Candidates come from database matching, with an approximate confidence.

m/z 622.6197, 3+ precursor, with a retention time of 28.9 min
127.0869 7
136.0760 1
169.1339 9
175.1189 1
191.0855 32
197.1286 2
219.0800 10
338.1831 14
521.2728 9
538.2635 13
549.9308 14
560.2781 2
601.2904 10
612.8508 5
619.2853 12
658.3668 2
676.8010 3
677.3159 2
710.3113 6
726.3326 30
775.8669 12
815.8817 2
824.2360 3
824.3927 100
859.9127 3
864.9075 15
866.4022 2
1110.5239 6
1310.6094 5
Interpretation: M(+15.99)APVVDRQNEGDAEYR
Certainty: 0.99
Modifications: oxidation on M1
Molecular formula: C76H120N24O29S
Calculated monoisotopic mass: 1864.8374 Da
Precursor error: -0.1 ppm
Matched intensity: 82%
Bond coverage: 10 of 15
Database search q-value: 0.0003
Fragment assignments: {"136.0760": "Imm-Y", "169.1339": "internal PV-CO", "175.1189": "y1", "191.0855": "a2", "197.1286": "internal PV", "219.0800": "b2", "338.1831": "y2", "538.2635": "y4", "549.9308": "y14³⁺", "601.2904": "p-CH4SO³⁺", "619.2853": "y10²⁺", "676.8010": "y11²⁺", "710.3113": "y6", "726.3326": "y12²⁺", "775.8669": "y13²⁺", "815.8817": "y14-NH3²⁺", "824.3927": "y14²⁺", "859.9127": "y15²⁺"}

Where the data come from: Cleavage enzyme: trypsin. Tandem mass spectra were obtained on Q Exactive by means of HCD fragmentation.